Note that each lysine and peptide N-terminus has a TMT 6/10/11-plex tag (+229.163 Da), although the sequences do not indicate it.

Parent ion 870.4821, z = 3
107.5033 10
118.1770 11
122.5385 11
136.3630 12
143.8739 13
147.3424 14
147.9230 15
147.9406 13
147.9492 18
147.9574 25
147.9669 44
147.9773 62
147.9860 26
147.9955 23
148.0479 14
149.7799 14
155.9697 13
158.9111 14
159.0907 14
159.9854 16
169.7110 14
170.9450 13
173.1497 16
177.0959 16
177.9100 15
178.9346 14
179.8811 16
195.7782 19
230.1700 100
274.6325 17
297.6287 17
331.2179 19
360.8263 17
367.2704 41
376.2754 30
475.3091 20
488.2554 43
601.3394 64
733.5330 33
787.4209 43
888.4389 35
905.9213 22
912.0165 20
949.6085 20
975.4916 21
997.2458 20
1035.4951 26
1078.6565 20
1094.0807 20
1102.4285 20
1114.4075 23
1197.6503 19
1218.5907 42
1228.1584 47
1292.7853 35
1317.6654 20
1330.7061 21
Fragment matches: 376.2754: y1 +K; 733.5330: y2 +K; 367.2704: y2(2+); 949.6085: y4 +TD; 475.3091: y4(2+); 1078.6565: y5 +E; 1292.7853: y7 +TL; 912.0165: y12(2+); 488.2554: b2 +EE; 601.3394: b3 +L; 787.4209: b4 +W; 975.4916: b6 +TS; 1218.5907: b8 +NE; 1317.6654: b9 +V; 331.2179: a1; 159.0907: imm(W); 230.1700: whole tag
Call: EELWTSNEVTLETDKK
Confidence: 99%
Modifications: only the fixed ones; Elemental formula: C107[13C]12H192N23[15N]3O38; Calculated monoisotopic mass: 2608.4204 Da; Error: +1.5 ppm; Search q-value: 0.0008; Neutral mass: 2608.424 Da; Residues whose order the peaks leave open: E1-E2, T5-S6, N7-E8, T10-L11, T13-D14

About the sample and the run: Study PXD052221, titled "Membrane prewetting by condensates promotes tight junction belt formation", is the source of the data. Derived from Canis lupus familiaris. The sample: strain: MDCK-II. Peptides were produced with trypsin as the protease. Acquisition was done on Orbitrap Fusion Lumos.